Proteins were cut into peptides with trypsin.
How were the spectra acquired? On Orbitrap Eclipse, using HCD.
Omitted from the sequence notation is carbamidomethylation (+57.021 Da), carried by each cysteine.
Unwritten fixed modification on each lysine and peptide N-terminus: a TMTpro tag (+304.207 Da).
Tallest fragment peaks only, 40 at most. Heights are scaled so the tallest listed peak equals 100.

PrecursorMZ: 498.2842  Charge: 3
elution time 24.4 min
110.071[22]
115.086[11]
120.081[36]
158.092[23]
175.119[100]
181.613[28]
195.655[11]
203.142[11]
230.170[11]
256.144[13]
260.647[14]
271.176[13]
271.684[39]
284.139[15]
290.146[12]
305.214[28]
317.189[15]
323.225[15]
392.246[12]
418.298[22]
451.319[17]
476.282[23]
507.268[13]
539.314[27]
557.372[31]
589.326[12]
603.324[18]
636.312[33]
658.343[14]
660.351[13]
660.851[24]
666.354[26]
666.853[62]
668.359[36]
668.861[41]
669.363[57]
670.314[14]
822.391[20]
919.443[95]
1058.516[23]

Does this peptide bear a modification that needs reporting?
No, there is none to report.

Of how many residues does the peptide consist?
Number of residues: 9.

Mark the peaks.
- 175.12: y1 +R
- 476.28: y4 +TSL
- 636.31: y5 +C
- 822.39: y6 +W
- 919.44: y7 +P
- 418.30: b1 +I
- 603.32: b7++
- 158.09: y1-NH3
- 271.18: y2-NH3
- 1058.52: y8-NH3
- 557.37: b2-NH3
- 305.21: tag ion

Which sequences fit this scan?
1. IRPWCTSLR (0.99)

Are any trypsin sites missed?
No, none.

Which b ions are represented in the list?
b1 and b7.

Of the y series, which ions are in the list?
y1, y4, y5, y6 and y7.